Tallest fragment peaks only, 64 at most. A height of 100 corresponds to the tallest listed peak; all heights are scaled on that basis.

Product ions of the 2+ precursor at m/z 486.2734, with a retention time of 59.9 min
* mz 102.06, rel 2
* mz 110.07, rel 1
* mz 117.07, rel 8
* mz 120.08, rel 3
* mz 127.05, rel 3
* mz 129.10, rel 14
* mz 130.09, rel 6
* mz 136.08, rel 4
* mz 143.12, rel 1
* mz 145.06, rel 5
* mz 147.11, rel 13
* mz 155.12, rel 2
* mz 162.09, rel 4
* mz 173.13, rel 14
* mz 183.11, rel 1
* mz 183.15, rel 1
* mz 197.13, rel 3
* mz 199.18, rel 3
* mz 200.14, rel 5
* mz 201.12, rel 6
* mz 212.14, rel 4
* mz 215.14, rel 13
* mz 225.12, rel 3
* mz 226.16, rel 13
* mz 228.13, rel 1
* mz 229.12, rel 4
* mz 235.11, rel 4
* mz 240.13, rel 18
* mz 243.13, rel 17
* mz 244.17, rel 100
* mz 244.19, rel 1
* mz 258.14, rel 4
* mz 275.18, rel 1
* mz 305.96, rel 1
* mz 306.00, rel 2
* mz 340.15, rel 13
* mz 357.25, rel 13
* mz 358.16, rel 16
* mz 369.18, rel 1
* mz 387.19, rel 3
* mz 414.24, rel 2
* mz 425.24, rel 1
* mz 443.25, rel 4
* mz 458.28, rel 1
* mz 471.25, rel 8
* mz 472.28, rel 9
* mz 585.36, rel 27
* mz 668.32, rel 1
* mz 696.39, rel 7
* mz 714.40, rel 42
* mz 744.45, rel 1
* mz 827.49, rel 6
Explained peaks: {"147.11": "y1 +K", "244.17": "y2 +P", "357.25": "y3 +I", "472.28": "y4 +D", "585.36": "y5 +I", "714.40": "y6 +E", "827.49": "y7 +I", "414.24": "y7++", "145.06": "b2 +GS", "258.14": "b3 +I", "387.19": "b4 +E", "129.10": "y1-H2O", "130.09": "y1-NH3", "226.16": "y2-H2O", "696.39": "y6-H2O", "127.05": "b2-H2O", "240.13": "b3-H2O", "369.18": "b4-H2O", "117.07": "a2", "173.13": "internal SI-CO", "183.11": "internal SI-H2O", "201.12": "internal SI", "215.14": "internal IE-CO", "225.12": "internal IE-H2O", "229.12": "internal ID", "243.13": "internal IE", "340.15": "internal EID-H2O", "358.16": "internal EID", "443.25": "internal SIEI", "471.25": "internal IEID", "102.06": "E immonium"}
Peptide matches:
1. GSIEIDIPK - 0.99
Modifications: none | Molecular formula: C43H74N10O15 | Precursor error: -1.3 ppm | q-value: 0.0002

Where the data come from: Biological source: Clostridioides difficile 630. The sample: strain: 630; material: spores; extract: total spore proteins, urea 8 M. The protein sample was treated with trypsin for digestion. Fragment spectra were generated by HCD and measured on Q Exactive HF.